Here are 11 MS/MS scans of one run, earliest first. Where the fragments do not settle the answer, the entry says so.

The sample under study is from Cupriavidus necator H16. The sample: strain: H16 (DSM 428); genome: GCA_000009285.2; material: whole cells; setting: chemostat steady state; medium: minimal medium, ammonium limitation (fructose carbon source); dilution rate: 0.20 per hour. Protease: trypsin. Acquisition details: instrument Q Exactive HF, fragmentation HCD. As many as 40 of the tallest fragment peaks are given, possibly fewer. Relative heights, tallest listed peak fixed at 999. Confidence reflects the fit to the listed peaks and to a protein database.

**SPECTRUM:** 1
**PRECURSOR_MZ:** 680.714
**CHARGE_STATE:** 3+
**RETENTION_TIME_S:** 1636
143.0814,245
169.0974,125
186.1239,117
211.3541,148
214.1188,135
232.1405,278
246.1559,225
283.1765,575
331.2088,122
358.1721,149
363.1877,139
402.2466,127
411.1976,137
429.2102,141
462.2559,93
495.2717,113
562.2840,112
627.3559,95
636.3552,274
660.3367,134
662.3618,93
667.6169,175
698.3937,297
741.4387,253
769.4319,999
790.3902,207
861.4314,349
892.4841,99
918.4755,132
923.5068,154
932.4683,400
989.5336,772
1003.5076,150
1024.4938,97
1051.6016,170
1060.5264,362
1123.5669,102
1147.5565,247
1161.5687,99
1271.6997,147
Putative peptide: VRGNVTAAPGKPSMLVVSEK (0.90)
Molecular formula: C88H154N26O27S
Matched intensity: 48%
Protein's organism: Cupriavidus necator
Order not fixed by the main ion series: V1-T6, P9-G10, S13-V16, S18-K20
Ion assignments:
m/z 283.1765: internal-PGK
m/z 363.1877: y3
m/z 462.2559: y4
m/z 495.2717: y9^2
m/z 627.3559: b6
m/z 636.3552: y12^2
m/z 698.3937: b7
m/z 741.4387: a8
m/z 769.4319: b8
m/z 892.4841: y8
m/z 923.5068: b10
m/z 989.5336: y9
m/z 1051.6016: b11
m/z 1271.6997: y12
Further peaks fit a co-eluting peptide: AAASGAAADLSAAADK (2+, m/z 680.84): b2 143.0814, b3 214.1188, b5 358.1721, b6 429.2102, y6 562.2840, y8 790.3902, y9 861.4314, y10 932.4683, y11 1003.5076, y12 1060.5264, y13 1147.5565

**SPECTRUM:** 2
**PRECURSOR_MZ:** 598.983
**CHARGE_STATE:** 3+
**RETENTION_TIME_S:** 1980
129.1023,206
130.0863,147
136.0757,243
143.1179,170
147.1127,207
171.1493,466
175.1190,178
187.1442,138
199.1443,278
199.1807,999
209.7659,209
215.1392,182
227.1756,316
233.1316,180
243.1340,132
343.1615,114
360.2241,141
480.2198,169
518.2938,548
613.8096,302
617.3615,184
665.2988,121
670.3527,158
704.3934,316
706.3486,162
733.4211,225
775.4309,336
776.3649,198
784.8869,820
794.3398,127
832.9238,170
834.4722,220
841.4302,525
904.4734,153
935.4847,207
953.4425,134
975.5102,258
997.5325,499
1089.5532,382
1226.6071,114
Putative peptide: ILNDLHNAEASVSAGGVK (0.99)
Molecular formula: C76H127N23O27
Matched intensity: 60%
Protein's organism: Cupriavidus necator
Order not fixed by the main ion series: N3-D4, S13-A14, G15-V17
Ion assignments:
m/z 129.1023: y1-18
m/z 130.0863: y1-17
m/z 147.1127: y1
m/z 199.1807: a2
m/z 227.1756: b2
m/z 343.1615: internal-LND
m/z 360.2241: y4
m/z 480.2198: internal-NDLH
m/z 518.2938: y6
m/z 613.8096: y13^2
m/z 617.3615: y7
m/z 670.3527: y14^2
m/z 704.3934: y8
m/z 775.4309: y9
m/z 784.8869: y16^2
m/z 841.4302: y17^2
m/z 904.4734: y10
m/z 975.5102: y11
m/z 1089.5532: y12
m/z 1226.6071: y13

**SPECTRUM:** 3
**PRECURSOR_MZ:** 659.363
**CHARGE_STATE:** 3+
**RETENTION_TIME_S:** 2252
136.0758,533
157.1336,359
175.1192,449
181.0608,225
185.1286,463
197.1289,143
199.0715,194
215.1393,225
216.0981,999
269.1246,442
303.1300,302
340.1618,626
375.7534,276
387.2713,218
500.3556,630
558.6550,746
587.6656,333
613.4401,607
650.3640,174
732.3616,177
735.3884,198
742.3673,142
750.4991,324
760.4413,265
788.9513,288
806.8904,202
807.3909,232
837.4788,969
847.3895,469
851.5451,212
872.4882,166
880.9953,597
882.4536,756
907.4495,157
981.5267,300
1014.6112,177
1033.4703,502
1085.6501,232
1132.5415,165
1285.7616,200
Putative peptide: SQSPGPHSLAYTHLIVIR (0.99)
Molecular formula: C89H142N26O25
Matched intensity: 65%
Protein's organism: Cupriavidus necator
Order not fixed by the main ion series: S1-Q2, P6-H7, S8-L9, V16-I17
Ion assignments:
m/z 136.0758: imm Y
m/z 157.1336: internal-LA-28
m/z 175.1192: y1
m/z 185.1286: internal-LA
m/z 199.0715: b2-17
m/z 216.0981: b2
m/z 303.1300: b3
m/z 375.7534: y6^2
m/z 387.2713: y3
m/z 500.3556: y4
m/z 558.6550: y15^3
m/z 587.6656: y16^3
m/z 613.4401: y5
m/z 750.4991: y6
m/z 760.4413: y13^2
m/z 788.9513: y14^2
m/z 837.4788: y15^2
m/z 851.5451: y7
m/z 872.4882: y16-17^2
m/z 880.9953: y16^2
m/z 1014.6112: y8
m/z 1085.6501: y9
m/z 1285.7616: y11

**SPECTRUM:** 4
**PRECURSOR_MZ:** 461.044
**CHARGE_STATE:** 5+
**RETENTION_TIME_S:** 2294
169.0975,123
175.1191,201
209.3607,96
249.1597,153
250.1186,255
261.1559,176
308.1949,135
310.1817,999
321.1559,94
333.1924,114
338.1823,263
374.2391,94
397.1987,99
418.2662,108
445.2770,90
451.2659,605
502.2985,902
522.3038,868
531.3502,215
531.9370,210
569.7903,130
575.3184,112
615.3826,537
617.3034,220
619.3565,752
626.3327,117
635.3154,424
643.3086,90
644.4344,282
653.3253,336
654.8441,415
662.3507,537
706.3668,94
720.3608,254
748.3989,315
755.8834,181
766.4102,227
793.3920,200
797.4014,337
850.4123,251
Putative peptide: NDGHTLLIHHIGMATAPALYR (0.99)
Molecular formula: C102H161N31O28S
Matched intensity: 46%
Protein's organism: Cupriavidus necator
Order not fixed by the main ion series: N1-H10, T15-A16
Ion assignments:
m/z 169.0975: internal-AP
m/z 175.1191: y1
m/z 310.1817: y5^2
m/z 321.1559: y2-17
m/z 338.1823: y2
m/z 451.2659: y3
m/z 522.3038: y4
m/z 569.7903: b10^2
m/z 619.3565: y5
m/z 626.3327: b11^2
m/z 654.8441: b12^2
m/z 720.3608: b13^2
m/z 755.8834: b14^2
m/z 797.4014: b15-18^2

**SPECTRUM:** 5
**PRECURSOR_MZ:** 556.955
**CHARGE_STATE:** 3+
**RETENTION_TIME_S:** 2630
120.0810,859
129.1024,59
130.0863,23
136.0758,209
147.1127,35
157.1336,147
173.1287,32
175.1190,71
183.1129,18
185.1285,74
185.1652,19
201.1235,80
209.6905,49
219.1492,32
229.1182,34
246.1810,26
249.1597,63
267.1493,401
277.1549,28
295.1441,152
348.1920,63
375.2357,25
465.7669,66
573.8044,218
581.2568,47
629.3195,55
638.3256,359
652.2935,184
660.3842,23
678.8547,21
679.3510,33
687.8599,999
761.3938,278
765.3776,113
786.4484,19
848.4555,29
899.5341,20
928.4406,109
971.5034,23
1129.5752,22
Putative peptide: FFVESENRWVSLR (0.99)
Molecular formula: C77H113N21O21
Matched intensity: 73%
Protein's organism: Cupriavidus necator
Order not fixed by the main ion series: S5-E6, N7-R8, W9-V10, S11-L12
Ion assignments:
m/z 120.0810: imm F
m/z 173.1287: internal-SL-28
m/z 175.1190: y1
m/z 183.1129: internal-SL-18
m/z 201.1235: internal-SL
m/z 229.1182: internal-VE
m/z 267.1493: a2
m/z 295.1441: b2
m/z 375.2357: y3
m/z 465.7669: y7^2
m/z 573.8044: y9^2
m/z 629.3195: y10-18^2
m/z 638.3256: y10^2
m/z 660.3842: y5
m/z 678.8547: y11-18^2
m/z 679.3510: y11-17^2
m/z 687.8599: y11^2
m/z 761.3938: y12^2
m/z 1129.5752: y9-17

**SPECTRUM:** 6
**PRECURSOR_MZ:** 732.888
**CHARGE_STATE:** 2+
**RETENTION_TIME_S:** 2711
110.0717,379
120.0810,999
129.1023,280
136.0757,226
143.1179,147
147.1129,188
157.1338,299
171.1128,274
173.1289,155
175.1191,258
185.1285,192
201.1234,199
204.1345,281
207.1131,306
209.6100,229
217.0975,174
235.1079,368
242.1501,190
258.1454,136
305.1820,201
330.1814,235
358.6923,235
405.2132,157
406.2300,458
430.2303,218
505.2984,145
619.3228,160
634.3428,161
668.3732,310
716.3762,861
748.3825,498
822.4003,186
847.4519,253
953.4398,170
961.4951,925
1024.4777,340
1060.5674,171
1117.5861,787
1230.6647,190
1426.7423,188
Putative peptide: FSLGVNVNEVTTGK (0.99)
Molecular formula: C64H105N17O22
Matched intensity: 60%
Protein's organism: Cupriavidus necator
Order not fixed by the main ion series: F1-S2
Ion assignments:
m/z 120.0810: imm F
m/z 129.1023: y1-18
m/z 147.1129: y1
m/z 173.1289: internal-SL-28
m/z 201.1234: internal-SL
m/z 204.1345: y2
m/z 207.1131: a2
m/z 217.0975: b2-18
m/z 235.1079: b2
m/z 258.1454: internal-SLG
m/z 305.1820: y3
m/z 330.1814: b3-18
m/z 405.2132: b4
m/z 406.2300: y4
m/z 505.2984: y5
m/z 634.3428: y6
m/z 748.3825: y7
m/z 847.4519: y8
m/z 961.4951: y9
m/z 1060.5674: y10
m/z 1117.5861: y11
m/z 1230.6647: y12
Further peaks fit a co-eluting peptide: LGATVAMGEVAGDFK (2+, m/z 733.37): b2 171.1128, b3 242.1501, y8 822.4003, y9 953.4398, y10 1024.4777

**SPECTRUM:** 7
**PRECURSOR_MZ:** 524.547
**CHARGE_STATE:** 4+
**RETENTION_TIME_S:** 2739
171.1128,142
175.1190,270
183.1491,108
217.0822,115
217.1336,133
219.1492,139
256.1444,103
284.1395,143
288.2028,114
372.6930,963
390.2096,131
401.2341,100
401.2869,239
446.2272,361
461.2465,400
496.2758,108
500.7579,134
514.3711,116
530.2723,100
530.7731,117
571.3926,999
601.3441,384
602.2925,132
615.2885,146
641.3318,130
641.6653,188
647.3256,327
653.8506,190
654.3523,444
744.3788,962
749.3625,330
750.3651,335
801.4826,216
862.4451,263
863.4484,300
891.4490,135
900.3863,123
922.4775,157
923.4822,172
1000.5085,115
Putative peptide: DEPVVLVAAPLSGHHATLLR (0.90)
Molecular formula: C94H155N27O27
Matched intensity: 13%
Protein's organism: Cupriavidus necator
Order not fixed by the main ion series: D1-A9, P10-L11, S12-T17
Ion assignments:
m/z 175.1190: y1
m/z 217.0822: a2
m/z 288.2028: y2
m/z 401.2341: y11^3
m/z 401.2869: y3
m/z 496.2758: y9^2
m/z 601.3441: y11^2

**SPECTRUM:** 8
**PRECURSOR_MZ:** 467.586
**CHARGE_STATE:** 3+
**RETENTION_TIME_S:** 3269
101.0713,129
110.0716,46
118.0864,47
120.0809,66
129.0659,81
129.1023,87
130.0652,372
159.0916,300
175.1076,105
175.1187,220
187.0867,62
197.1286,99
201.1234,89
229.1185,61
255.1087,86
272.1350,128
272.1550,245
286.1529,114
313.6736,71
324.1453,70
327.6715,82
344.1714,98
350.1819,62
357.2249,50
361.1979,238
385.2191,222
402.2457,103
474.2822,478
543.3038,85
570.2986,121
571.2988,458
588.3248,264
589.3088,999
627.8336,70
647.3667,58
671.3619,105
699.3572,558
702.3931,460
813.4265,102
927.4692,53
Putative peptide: DRLWQIDLWR (0.99)
Molecular formula: C65H97N19O16
Matched intensity: 71%
Protein's organism: Cupriavidus necator
Order not fixed by the main ion series: D1-R2
Ion assignments:
m/z 101.0713: imm Q
m/z 159.0916: imm W
m/z 175.1187: y1
m/z 201.1234: internal-ID-28
m/z 229.1185: internal-ID
m/z 255.1087: b2-17
m/z 272.1350: b2
m/z 286.1529: b4^2
m/z 344.1714: y2-17
m/z 350.1819: b5^2
m/z 357.2249: a3
m/z 361.1979: y2
m/z 385.2191: b3
m/z 474.2822: y3
m/z 543.3038: a4
m/z 571.2988: b4
m/z 589.3088: y4
m/z 671.3619: a5
m/z 699.3572: b5
m/z 702.3931: y5
m/z 813.4265: y6-17
m/z 927.4692: b7

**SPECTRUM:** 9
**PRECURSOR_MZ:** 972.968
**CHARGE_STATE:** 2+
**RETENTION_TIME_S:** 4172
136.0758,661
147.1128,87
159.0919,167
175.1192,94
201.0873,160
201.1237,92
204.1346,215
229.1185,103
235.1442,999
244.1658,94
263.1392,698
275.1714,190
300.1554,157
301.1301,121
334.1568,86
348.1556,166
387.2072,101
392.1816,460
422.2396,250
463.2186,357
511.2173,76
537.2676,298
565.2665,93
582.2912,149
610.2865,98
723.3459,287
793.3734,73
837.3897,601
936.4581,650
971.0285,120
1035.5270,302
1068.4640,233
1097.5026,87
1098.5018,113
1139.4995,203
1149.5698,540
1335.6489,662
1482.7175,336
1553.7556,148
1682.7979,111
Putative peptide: YVEAFWNVVNWDFAGK (0.99)
Molecular formula: C95H125N21O24
Matched intensity: 88%
Protein's organism: Cupriavidus necator
Order not fixed by the main ion series: Y1-V2
Ion assignments:
m/z 136.0758: imm Y
m/z 147.1128: y1
m/z 159.0919: imm W
m/z 201.0873: internal-EA
m/z 201.1237: internal-VE-28
m/z 204.1346: y2
m/z 229.1185: internal-VE
m/z 235.1442: a2
m/z 263.1392: b2
m/z 275.1714: y3
m/z 300.1554: internal-VEA
m/z 301.1301: internal-WN
m/z 334.1568: internal-FW
m/z 348.1556: internal-EAF
m/z 392.1816: b3
m/z 422.2396: y4
m/z 463.2186: b4
m/z 537.2676: y5
m/z 582.2912: a5
m/z 610.2865: b5
m/z 723.3459: y6
m/z 837.3897: y7
m/z 936.4581: y8
m/z 1035.5270: y9
m/z 1149.5698: y10
m/z 1335.6489: y11
m/z 1482.7175: y12
m/z 1553.7556: y13
m/z 1682.7979: y14

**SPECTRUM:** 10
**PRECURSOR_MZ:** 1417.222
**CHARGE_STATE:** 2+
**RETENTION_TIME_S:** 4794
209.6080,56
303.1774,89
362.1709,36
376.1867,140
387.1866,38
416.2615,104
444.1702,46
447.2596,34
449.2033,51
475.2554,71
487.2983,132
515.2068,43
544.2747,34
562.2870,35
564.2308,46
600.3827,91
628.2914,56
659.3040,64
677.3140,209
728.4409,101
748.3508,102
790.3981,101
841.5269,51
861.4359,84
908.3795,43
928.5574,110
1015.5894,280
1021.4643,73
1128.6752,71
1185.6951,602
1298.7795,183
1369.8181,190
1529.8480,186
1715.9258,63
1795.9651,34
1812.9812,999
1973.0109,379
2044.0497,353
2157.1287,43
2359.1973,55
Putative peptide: IDFVSDIAC[+57.0215]PWC[+57.0215]AIGLSSLQLALQR (0.99)
Molecular formula: C126H201N33O37S2
Matched intensity: 95%
Protein's organism: Cupriavidus necator
Order not fixed by the main ion series: I1-F3, Q24-R25
Ion assignments:
m/z 303.1774: y2
m/z 362.1709: internal-DFV
m/z 376.1867: b3
m/z 387.1866: internal-SDIA
m/z 416.2615: y3
m/z 444.1702: internal-C[+57.0215]PW
m/z 447.2596: a4
m/z 449.2033: internal-DFVS
m/z 475.2554: b4
m/z 487.2983: y4
m/z 515.2068: internal-AC[+57.0215]PW
m/z 544.2747: b5-18
m/z 562.2870: b5
m/z 600.3827: y5
m/z 628.2914: internal-PWC[+57.0215]AI
m/z 659.3040: b6-18
m/z 677.3140: b6
m/z 728.4409: y6
m/z 790.3981: b7
m/z 841.5269: y7
m/z 861.4359: b8
m/z 928.5574: y8
m/z 1015.5894: y9
m/z 1021.4643: b9
m/z 1128.6752: y10
m/z 1185.6951: y11
m/z 1298.7795: y12
m/z 1369.8181: y13
m/z 1529.8480: y14
m/z 1715.9258: y15
m/z 1795.9651: y16-17
m/z 1812.9812: y16
m/z 1973.0109: y17
m/z 2044.0497: y18
m/z 2157.1287: y19
m/z 2359.1973: y21

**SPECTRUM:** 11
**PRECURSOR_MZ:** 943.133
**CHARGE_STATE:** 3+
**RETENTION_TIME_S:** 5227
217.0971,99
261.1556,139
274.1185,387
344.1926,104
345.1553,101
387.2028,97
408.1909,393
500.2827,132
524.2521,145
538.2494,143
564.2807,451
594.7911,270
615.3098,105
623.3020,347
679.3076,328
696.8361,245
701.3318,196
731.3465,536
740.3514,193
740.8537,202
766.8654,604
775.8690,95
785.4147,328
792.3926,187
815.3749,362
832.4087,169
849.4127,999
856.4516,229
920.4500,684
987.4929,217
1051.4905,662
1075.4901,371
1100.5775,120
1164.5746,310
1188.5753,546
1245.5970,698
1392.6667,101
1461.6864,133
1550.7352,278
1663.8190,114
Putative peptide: PFDPLMNPYLGFSALLMAGLDGVM[+15.9949]NK (0.70)
Ion assignments:
m/z 261.1556: y2
m/z 344.1926: y3-64
m/z 408.1909: y3
m/z 500.2827: y5-64
m/z 564.2807: y5
m/z 615.3098: y6-64
m/z 679.3076: y6
m/z 701.3318: b6
m/z 785.4147: y8-64
m/z 792.3926: y7
m/z 815.3749: b7
m/z 849.4127: y8
m/z 856.4516: y9-64
m/z 920.4500: y9
m/z 987.4929: y10-64
m/z 1051.4905: y10
m/z 1075.4901: b9
m/z 1100.5775: y11-64
m/z 1164.5746: y11
m/z 1188.5753: b10
m/z 1245.5970: b11
m/z 1392.6667: b12
m/z 1461.6864: b13-18
m/z 1550.7352: b14
m/z 1663.8190: b15